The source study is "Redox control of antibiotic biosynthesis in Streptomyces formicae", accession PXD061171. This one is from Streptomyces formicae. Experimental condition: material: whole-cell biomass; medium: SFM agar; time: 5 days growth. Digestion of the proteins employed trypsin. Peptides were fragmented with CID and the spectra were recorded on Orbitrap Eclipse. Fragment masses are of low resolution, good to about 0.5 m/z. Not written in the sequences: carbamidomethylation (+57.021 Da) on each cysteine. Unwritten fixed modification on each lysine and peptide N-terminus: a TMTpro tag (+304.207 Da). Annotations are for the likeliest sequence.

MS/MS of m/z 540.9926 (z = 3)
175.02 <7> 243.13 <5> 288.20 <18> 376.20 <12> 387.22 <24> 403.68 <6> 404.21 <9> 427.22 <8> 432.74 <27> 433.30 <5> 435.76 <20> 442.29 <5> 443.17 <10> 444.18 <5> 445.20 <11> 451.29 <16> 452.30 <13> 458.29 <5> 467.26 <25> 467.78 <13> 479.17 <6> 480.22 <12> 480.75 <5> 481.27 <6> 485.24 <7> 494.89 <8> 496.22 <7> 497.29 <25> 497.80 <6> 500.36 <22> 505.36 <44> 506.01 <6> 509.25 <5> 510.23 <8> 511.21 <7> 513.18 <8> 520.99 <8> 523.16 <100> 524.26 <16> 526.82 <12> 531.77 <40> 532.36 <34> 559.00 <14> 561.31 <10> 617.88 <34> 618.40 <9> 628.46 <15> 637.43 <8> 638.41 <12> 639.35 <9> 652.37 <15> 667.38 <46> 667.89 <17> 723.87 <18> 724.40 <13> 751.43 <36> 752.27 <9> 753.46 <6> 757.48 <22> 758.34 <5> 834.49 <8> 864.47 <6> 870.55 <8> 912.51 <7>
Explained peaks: 175.02 y1+; 288.20 y2+; 387.22 y3+; 432.74 b5++; 435.76 y7++; 485.24 y8++; 497.29 b6++; 500.36 y4+; 520.99 y9++; 561.31 b7++; 617.88 b8++; 628.46 y5+; 652.37 b3+; 667.38 b9++; 723.87 b10++; 751.43 b4+; 752.27 b4+ iso1; 757.48 y6+; 758.34 y6+ iso1; 864.47 b5+; 870.55 y7+
Sequence: EFAVLEQLVLR (near certain)
Molecular formula: C69[13C]7H126N16[15N]2O20
Error: -0.7 ppm
Share of listed intensity explained: 40%
Source protein: Two-component response regulator (KY5_5520, A0A291QG52)
Observed mass: 1619.956 Da
Order not shown by the fragments: E1-F2